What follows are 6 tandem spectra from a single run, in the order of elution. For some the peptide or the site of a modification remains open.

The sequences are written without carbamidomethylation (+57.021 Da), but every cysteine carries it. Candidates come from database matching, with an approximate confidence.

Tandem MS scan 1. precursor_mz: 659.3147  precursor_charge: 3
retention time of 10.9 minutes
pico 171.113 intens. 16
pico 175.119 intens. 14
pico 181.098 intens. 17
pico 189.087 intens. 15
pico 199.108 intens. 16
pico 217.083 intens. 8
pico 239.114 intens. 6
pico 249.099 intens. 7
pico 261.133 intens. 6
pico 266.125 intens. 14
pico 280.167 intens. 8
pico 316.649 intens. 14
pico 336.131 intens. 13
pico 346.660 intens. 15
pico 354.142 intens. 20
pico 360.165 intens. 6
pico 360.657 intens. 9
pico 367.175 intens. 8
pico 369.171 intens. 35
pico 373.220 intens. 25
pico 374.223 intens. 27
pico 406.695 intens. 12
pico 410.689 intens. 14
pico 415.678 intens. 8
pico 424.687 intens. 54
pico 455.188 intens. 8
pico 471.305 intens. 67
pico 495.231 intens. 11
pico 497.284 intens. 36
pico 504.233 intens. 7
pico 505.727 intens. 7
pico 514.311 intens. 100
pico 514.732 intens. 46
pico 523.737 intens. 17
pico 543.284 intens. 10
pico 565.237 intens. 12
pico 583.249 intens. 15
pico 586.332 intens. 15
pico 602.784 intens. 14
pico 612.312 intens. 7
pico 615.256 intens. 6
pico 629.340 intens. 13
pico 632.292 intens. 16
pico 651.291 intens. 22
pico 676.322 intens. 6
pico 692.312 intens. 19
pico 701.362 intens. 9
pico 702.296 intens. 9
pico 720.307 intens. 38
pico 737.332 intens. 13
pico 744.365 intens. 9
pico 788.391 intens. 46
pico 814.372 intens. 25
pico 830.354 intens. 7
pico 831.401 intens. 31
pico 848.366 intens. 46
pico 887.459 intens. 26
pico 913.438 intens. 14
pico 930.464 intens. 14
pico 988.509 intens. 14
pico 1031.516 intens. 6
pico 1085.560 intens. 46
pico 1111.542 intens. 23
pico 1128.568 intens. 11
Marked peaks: 175.119 (y1 +R); 514.311 (y4 +PK(carb)A); 629.340 (y5 +D); 744.365 (y6 +D); 831.401 (y7 +S); 930.464 (y8 +V); 1031.516 (y9 +T); 1128.568 (y10 +P); 217.083 (b2 +SE); 354.142 (b3 +H); 455.188 (b4 +T); 583.249 (b5 +Q); 720.307 (b6 +H); 360.657 (b6^2); 848.366 (b7 +Q); 424.687 (b7^2); 523.737 (b9^2 +PT); 497.284 (y4-17); 612.312 (y5-17); 814.372 (y7-17); 913.438 (y8-17); 1111.542 (y10-17); 336.131 (b3-18); 565.237 (b5-18); 702.296 (b6-18); 830.354 (b7-18); 415.678 (b7-18^2); 514.732 (b9-18^2); 189.087 (a2); 692.312 (a6); 171.113 (int PT-28); 181.098 (int PT-18); 199.108 (int PT); 239.114 (int HT); 266.125 (int QH); 367.175 (int HTQ); 495.231 (int TQHQ); 504.233 (int HTQH)
Peptide: SEHTQHQPTVSDDPK(carb)AR
Chance of being right: 90%
Theoretical neutral mass: 1974.9144 Da
Mass error: +4.0 ppm
Neutral mass: 1974.922 Da
Residues the ladder does not order: S1-E2, P14-A16

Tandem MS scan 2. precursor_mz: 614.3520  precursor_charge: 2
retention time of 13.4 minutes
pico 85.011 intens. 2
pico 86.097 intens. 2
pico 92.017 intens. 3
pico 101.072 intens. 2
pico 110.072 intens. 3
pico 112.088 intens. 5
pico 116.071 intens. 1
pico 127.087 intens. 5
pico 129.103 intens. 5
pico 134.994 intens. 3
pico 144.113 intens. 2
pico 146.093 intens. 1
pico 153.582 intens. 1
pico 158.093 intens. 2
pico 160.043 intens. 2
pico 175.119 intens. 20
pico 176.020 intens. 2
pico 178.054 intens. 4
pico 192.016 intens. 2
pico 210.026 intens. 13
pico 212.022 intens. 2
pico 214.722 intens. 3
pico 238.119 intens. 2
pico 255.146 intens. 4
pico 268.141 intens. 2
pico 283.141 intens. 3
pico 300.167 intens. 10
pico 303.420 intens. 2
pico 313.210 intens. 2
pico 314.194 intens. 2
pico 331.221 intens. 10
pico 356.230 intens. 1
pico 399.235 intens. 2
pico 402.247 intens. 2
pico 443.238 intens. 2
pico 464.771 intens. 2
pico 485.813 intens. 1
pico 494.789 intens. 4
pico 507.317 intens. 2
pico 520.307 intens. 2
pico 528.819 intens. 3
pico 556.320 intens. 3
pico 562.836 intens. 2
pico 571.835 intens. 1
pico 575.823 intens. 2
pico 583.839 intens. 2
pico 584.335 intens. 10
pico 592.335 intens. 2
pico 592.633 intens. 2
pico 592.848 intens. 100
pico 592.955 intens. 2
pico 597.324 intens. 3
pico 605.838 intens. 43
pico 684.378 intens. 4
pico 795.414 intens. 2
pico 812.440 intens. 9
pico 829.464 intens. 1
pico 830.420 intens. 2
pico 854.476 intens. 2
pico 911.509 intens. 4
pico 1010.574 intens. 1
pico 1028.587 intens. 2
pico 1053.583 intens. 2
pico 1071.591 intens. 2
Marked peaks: 175.119 (y1 +R); 331.221 (y2 +R); 829.464 (y6); 464.771 (y7^2 +V); 528.819 (y8^2 +K); 300.167 (b3 +(carb)-AGK); 399.235 (b4 +V); 1053.583 (b9); 158.093 (y1-17); 313.210 (y2-18); 314.194 (y2-17); 443.238 (y3-17); 556.320 (y4-17); 684.378 (y5-17); 812.440 (y6-17); 911.509 (y7-17); 520.307 (y8-17^2); 283.141 (b3-17); 255.146 (b5-18^2); 605.838 (precursor-17^2); 356.230 (int KVQ); 86.097 (immonium L/I); 101.072 (immonium Q); 112.088 (immonium R-17)
Peptide: (carb)-AGKVQQLERR
Chance of being right: 60%
Runners-up: AGK(carb)VQQLERR, probability 25%; none of these, probability 15%
The peaks do not settle the modification site.
Neutral mass: 1226.689 Da

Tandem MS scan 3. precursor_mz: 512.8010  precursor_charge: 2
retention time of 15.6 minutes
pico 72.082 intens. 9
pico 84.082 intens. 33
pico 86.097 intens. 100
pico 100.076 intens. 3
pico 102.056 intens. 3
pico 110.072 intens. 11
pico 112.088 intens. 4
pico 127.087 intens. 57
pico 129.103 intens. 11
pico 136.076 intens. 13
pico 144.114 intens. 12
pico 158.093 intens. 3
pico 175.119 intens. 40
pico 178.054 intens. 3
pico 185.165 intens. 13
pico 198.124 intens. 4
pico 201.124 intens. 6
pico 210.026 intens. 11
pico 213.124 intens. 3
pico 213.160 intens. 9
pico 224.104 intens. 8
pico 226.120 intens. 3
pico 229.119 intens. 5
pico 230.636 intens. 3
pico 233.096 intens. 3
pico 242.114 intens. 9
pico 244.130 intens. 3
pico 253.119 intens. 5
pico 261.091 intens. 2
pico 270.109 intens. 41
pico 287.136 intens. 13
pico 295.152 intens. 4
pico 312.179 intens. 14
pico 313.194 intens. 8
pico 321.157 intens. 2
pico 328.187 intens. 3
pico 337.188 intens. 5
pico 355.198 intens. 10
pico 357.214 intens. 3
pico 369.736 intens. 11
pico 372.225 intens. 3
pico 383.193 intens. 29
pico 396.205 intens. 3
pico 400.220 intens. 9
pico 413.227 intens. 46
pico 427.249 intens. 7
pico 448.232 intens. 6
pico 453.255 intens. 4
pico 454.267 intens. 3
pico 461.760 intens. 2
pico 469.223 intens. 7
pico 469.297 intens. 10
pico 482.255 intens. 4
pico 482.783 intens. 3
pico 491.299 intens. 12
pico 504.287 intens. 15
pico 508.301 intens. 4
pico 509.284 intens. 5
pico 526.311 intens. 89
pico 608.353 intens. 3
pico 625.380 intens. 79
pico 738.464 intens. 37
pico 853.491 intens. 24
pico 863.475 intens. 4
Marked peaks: 175.119 (y1 +R); 312.179 (y2 +H); 413.227 (y3 +T); 526.311 (y4 +L); 625.380 (y5 +V); 313.194 (y5^2); 738.464 (y6 +I); 369.736 (y6^2); 853.491 (y7 +D); 427.249 (y7^2); 287.136 (b2 +K(carb)D); 400.220 (b3 +I); 357.214 (b6^2 +VLT); 158.093 (y1-17); 295.152 (y2-17); 508.301 (y4-18); 509.284 (y4-17); 608.353 (y5-17); 270.109 (b2-17); 383.193 (b3-17); 144.114 (a1); 372.225 (a3); 504.287 (precursor-17^2); 185.165 (int IV-28); 201.124 (int DI-28); 213.160 (int IV); 229.119 (int DI); 328.187 (int DIV); 72.082 (immonium V); 86.097 (immonium L/I); 110.072 (immonium H); 112.088 (immonium R-17)
Peptide: K(carb)DIVLTHR
Chance of being right: 70%
Runners-up: (carb)-KDIVLTHR, probability 20%
The peaks do not settle the modification site.
Neutral mass: 1023.587 Da

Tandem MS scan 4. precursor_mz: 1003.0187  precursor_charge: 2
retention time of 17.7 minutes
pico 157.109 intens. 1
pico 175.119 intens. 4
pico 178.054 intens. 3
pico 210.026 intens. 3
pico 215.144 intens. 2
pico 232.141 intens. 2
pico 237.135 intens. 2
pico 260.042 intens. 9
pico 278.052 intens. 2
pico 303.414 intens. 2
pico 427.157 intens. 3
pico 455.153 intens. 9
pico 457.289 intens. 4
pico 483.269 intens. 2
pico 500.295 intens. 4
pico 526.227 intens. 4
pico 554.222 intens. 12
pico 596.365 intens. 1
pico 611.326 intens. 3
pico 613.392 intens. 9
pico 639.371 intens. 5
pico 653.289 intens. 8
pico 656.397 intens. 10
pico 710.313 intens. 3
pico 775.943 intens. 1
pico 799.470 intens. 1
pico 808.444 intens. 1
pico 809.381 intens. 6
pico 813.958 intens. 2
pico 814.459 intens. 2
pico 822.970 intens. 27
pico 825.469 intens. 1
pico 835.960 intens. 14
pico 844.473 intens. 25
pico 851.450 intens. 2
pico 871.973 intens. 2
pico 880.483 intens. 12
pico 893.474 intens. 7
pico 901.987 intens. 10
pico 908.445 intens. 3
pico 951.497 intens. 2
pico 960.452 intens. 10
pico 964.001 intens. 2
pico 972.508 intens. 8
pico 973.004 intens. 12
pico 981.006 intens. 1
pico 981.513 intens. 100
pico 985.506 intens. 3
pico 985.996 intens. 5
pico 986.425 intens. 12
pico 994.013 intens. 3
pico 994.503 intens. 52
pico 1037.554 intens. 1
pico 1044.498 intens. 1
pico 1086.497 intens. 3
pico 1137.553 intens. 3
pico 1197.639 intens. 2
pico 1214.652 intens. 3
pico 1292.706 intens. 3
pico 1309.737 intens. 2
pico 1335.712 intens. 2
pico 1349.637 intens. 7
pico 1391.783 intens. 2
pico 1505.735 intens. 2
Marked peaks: 175.119 (y1 +R); 232.141 (y2 +G); 500.295 (y4 +PK(carb)); 656.397 (y5 +R); 775.943 (y14^2); 844.473 (y15^2 +H); 901.987 (y16^2 +D); 455.153 (b4); 554.222 (b5 +V); 653.289 (b6 +V); 710.313 (b7 +G); 809.381 (b8 +V); 908.445 (b9 +V); 1137.553 (b11 +TQ); 1349.637 (b13 +PD); 1505.735 (b14 +R); 157.109 (y1-18); 483.269 (y4-17); 639.371 (y5-17); 851.450 (y7-17); 1335.712 (y12-17); 835.960 (y15-17^2); 893.474 (y16-17^2); 427.157 (a4); 526.227 (a5); 994.013 (precursor-18^2); 994.503 (precursor-17^2); 237.135 (int HV)
Peptide: SDDHVVGVVTQPDRPK(carb)GR
Chance of being right: 90%
Theoretical neutral mass: 2004.0137 Da
Mass error: +4.6 ppm
Neutral mass: 2004.023 Da
Residues the ladder does not order: S1-D2, T10-Q11, P12-D13, P15-K16

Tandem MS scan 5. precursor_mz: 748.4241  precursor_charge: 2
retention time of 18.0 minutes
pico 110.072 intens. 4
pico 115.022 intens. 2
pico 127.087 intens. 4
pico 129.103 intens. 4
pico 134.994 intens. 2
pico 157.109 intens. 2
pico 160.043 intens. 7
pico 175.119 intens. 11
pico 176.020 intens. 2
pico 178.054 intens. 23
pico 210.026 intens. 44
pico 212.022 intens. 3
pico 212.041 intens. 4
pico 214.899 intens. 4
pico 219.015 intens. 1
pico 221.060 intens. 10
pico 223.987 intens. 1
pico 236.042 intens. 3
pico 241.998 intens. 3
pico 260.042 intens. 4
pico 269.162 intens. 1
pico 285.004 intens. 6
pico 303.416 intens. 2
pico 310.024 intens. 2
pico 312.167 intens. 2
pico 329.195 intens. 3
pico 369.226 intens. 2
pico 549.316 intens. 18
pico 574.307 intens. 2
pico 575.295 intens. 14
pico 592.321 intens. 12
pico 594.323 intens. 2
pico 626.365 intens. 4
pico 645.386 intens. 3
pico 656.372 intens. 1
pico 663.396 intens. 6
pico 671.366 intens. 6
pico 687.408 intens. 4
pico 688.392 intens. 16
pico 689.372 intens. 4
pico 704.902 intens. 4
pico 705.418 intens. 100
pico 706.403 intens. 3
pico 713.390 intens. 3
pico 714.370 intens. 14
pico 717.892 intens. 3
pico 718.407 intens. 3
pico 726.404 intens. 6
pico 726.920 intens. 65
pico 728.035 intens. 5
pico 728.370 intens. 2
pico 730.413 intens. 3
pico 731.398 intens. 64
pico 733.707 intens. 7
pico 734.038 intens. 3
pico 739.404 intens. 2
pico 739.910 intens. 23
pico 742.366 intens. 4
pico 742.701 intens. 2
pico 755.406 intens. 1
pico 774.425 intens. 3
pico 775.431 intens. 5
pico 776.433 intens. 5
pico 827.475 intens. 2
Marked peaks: 175.119 (y1 +R); 329.195 (y3 +PG); 626.365 (b5); 755.406 (b6 +E); 157.109 (y1-18); 312.167 (y3-17); 739.404 (precursor-18^2); 739.910 (precursor-17^2)
Peptide: ILRQDELK(carb)QPGR
Chance of being right: 25%
Runners-up: none of these, probability 75%
Neutral mass: 1494.834 Da

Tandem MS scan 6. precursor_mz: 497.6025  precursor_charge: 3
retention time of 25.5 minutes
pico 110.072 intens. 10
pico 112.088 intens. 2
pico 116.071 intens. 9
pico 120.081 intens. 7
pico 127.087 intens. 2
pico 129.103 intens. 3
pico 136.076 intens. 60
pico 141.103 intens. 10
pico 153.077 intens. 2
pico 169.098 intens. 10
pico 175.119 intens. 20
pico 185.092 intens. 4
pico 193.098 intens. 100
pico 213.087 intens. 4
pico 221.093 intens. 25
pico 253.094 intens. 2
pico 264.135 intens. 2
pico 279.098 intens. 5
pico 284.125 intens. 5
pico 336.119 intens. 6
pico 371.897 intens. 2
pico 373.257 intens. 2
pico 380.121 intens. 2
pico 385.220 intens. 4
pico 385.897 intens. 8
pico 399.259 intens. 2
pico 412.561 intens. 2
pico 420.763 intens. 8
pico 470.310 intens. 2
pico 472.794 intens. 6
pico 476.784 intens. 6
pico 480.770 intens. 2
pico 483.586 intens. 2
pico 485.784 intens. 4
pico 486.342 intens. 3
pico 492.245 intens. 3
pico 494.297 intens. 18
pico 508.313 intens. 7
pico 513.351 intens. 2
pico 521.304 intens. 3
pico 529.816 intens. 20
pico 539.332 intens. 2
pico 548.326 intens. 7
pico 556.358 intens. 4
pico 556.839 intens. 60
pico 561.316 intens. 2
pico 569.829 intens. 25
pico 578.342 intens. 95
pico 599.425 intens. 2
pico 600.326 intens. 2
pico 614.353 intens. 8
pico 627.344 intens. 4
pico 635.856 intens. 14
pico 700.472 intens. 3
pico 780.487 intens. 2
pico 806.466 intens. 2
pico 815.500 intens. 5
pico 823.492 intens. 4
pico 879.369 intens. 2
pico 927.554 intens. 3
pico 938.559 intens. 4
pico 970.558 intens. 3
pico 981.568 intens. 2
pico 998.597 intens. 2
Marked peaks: 175.119 (y1 +R); 556.358 (y4 +PLK(carb)); 420.763 (y7^2 +GAR); 494.297 (y8^2 +F); 529.816 (y9^2 +A); 578.342 (y10^2 +P); 385.897 (y10^3); 635.856 (y11^2 +D); 221.093 (b2 +GY); 336.119 (b3 +D); 539.332 (y4-17); 823.492 (y7-17); 970.558 (y8-17); 485.784 (y8-17^2); 521.304 (y9-17^2); 569.829 (y10-17^2); 627.344 (y11-17^2); 193.098 (a2); 141.103 (int PA-28); 169.098 (int PA); 185.092 (int DP-28); 213.087 (int DP); 279.098 (int YD); 284.125 (int DPA); 600.326 (int PAFGAR); 112.088 (immonium R-17); 120.081 (immonium F); 136.076 (immonium Y)
Peptide: GYDPAFGARPLK(carb)R
Chance of being right: 85%
Runners-up: none of these, probability 15%
Theoretical neutral mass: 1489.7790 Da
Mass error: +4.5 ppm
Neutral mass: 1489.786 Da
Residues the ladder does not order: G1-Y2, G7-R9, P10-K12

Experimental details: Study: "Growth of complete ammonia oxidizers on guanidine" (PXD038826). The analysed material came from Candidatus Nitrospira inopinata. Protease: trypsin. Setup: Q Exactive HF, HCD.